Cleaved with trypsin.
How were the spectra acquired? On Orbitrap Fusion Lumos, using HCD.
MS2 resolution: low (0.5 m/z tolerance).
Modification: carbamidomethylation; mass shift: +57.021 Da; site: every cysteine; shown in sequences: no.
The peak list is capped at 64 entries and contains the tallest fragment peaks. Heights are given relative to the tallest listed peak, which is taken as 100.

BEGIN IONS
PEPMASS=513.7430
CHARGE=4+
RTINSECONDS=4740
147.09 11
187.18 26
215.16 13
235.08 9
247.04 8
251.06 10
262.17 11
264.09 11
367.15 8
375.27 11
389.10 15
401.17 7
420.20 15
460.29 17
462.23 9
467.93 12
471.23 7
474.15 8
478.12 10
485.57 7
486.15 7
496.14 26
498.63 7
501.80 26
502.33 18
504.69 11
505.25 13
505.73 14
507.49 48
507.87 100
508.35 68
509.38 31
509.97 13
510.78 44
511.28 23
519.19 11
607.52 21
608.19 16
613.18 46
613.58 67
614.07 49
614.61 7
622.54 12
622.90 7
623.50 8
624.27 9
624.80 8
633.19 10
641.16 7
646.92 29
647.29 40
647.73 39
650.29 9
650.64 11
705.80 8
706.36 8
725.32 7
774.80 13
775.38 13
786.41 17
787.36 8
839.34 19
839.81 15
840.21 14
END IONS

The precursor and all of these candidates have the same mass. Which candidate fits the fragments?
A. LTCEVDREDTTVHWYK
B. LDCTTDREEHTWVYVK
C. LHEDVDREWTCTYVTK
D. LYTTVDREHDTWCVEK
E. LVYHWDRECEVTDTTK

Option A: LTCEVDREDTTVHWYK. A count of matched b and y ions gives 15 for A, 8 for B, 5 for C, 5 for D and 8 for E.

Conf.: 99%
Peak identities: [(147.09, "y1+"), (496.14, "y3+"), (633.19, "y4+"), (467.93, "y7++"), (725.32, "y11++"), (774.80, "y12++"), (839.34, "y13++"), (613.58, "y14+++"), (647.29, "y15+++"), (215.16, "b2+"), (375.27, "b3+"), (502.33, "b8++"), (486.15, "b4-H2O+"), (187.18, "a2+")]